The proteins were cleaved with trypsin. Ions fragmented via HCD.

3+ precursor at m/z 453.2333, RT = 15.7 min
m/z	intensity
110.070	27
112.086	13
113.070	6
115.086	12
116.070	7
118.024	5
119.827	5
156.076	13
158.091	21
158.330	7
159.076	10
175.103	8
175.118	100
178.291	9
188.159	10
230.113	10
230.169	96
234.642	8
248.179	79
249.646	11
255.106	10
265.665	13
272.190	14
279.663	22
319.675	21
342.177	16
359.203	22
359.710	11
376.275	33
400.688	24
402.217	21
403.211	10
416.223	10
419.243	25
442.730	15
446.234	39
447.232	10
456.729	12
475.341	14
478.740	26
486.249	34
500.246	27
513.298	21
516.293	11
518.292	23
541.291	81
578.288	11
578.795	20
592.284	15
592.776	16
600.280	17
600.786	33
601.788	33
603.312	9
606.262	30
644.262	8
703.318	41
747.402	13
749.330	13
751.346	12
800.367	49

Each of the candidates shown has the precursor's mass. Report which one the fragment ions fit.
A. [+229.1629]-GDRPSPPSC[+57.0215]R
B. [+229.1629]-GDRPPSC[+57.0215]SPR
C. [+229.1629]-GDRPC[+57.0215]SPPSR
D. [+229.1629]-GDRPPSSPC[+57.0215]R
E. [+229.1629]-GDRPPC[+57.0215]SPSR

Answer: E
Matching the b and y ions to the spectrum gives 8 for A, 11 for B, 10 for C, 9 for D and 13 for E.

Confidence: secure
Assignments: 175.118 is y1, 359.203 is y3, 446.234 is y4, 606.262 is y5, 703.318 is y6, 800.367 is y7, 400.688 is y7²⁺, 478.740 is y8²⁺, 402.217 is b2, 279.663 is b3²⁺, 456.729 is b6²⁺, 500.246 is b7²⁺, 592.284 is b9²⁺, 158.091 is y1-NH3, 342.177 is y3-NH3, 541.291 is b3-NH3, 319.675 is b4-NH3²⁺, 447.232 is p-H2O³⁺, 112.086 is Imm-R-NH3, 230.169 is whole tag